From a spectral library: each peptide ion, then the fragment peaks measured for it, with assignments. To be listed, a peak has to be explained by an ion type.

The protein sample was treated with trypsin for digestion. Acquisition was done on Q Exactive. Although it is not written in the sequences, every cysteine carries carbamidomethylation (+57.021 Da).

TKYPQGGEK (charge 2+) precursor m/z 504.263
(129.103,1.00) y1-H2O
(130.087,0.03) y1-NH3
(136.076,0.06) imm. Y
(147.113,0.02) y1
(212.139,0.04) b2-H2O
(226.119,0.04) internal-PQ
(230.150,0.17) b2
(390.199,0.18) y4
(393.214,0.08) b3
(469.206,0.03) internal-PQGGE
(501.234,0.03) y5-NH3
(518.260,0.06) y5
(615.312,0.49) y6
(778.378,0.24) y7
ID confidence: 99%